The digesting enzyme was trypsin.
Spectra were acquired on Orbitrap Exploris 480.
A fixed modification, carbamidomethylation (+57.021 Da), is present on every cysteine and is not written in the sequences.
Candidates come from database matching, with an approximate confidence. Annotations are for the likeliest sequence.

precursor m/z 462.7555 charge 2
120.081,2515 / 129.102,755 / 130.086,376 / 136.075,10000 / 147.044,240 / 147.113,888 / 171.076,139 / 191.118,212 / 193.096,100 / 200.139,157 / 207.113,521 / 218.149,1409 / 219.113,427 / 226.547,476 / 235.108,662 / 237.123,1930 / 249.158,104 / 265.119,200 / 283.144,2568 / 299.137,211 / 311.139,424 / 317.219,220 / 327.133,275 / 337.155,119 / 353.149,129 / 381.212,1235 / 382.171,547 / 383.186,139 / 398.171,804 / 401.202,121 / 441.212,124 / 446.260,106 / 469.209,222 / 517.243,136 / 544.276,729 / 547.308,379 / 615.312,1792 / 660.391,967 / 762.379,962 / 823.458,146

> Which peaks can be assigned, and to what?
| m/z | ion |
|---|---|
| 136.075 | imm. Y |
| 237.123 | a2 |
| 660.391 | y6 |
| 147.113 | y1 |
| 129.102 | y1-H2O |
| 547.308 | y5 |
| 130.086 | y1-NH3 |
| 317.219 | y3 |
| 265.119 | b2 |
| 823.458 | y7 |
| 401.202 | internal LTEG |
| 446.260 | y4 |

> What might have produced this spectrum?
1) TYLTEGLK - 99%
Another precursor seems to contribute: YFAYYAK [z=2] - y2 218.149, b2 311.139, y3 381.212, y4 544.276, y5 615.312, y6 762.379